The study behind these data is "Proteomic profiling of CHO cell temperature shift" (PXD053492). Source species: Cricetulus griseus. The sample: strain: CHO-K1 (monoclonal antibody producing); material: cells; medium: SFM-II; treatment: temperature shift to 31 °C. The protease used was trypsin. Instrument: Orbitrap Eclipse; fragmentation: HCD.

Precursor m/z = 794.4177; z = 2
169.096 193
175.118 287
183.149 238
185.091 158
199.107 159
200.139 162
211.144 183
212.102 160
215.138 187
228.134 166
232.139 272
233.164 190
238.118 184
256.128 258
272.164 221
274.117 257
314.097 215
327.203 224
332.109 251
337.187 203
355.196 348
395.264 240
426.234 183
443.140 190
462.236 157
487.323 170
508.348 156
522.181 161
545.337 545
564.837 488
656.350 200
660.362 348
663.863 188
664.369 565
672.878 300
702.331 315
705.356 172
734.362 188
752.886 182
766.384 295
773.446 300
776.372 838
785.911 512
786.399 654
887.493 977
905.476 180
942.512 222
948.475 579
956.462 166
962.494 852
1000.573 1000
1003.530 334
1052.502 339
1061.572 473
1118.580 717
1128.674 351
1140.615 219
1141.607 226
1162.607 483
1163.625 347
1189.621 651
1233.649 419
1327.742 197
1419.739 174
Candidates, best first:
- APSVATVGSICDLNLK (99%)
Molecular formula: C68H118N18O23S | Precursor mass error: -8.1 ppm | Explained intensity: 25% | Cleavages seen: 9 of 15 | Precursor neutral mass: 1586.821 Da | Residues whose order the peaks leave open: A1-P2, S9-I10, C11-D12, L13-K16
Ions assigned:
487.323  y_4
705.356  y_6 +CD
905.476  y_8 +SI
962.494  y_9 +G
1061.572  y_10 +V
1162.607  y_11 +T
1233.649  y_12 +A
1419.739  y_14 +SV
169.096  b_2 +AP
256.128  b_3 +S
355.196  b_4 +V
426.234  b_5 +A
238.118  b_3-H2O
337.187  b_4-H2O
228.134  a_3
327.203  a_4
785.911  p-NH3++